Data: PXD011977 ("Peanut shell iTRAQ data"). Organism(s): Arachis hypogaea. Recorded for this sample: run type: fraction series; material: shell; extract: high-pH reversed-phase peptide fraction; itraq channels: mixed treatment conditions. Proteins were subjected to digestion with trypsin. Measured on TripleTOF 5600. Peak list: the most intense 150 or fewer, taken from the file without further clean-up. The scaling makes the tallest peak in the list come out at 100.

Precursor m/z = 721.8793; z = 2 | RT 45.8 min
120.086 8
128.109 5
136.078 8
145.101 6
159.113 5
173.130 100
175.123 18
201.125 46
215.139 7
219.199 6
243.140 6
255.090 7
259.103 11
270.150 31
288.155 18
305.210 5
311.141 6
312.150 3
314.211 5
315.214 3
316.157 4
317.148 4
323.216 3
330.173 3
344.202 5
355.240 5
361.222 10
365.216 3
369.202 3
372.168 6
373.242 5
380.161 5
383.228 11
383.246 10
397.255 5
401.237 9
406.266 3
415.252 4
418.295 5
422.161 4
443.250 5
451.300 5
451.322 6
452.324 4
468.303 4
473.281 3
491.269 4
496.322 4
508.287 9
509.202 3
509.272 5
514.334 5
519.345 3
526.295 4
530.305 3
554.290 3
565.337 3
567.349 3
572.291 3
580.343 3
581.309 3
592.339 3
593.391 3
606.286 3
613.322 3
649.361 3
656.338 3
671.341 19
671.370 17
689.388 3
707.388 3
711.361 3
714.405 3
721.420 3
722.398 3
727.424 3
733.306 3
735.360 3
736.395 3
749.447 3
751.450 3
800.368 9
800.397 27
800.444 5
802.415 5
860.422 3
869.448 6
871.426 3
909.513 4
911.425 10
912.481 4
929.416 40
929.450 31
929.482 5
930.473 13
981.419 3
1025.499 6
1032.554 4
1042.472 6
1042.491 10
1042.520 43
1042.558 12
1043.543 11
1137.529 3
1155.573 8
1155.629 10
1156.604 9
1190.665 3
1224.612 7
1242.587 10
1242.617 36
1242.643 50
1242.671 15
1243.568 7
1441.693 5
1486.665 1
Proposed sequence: TVSLLEEYFSVR (confidence 99%)
Modifications: none; Elemental formula: C66H103N15O21; Calculated mass: 1441.7453 Da; Precursor mass error: -0.9 ppm; Order not shown by the fragments: S10-V11
Interpreted peaks:
Y immonium: 136.078
a2: 173.130
y1: 175.123
b2: 201.125
b3-H2O: 270.150
b3: 288.155
internal YF: 311.141
internal SLL: 314.211
y3: 361.222
b4-H2O: 383.228
b4: 401.237
internal SLLE: 443.250
y4-NH3: 491.269
b5-H2O: 496.322
y4: 508.287
b5: 514.334
y10-NH3(2+): 613.322
y5: 671.341
y11(2+): 671.370
y6: 800.397
y7-H2O: 911.425
y7: 929.450
y8-NH3: 1025.499
y8: 1042.520
y9: 1155.629
y10-H2O: 1224.612
y10: 1242.643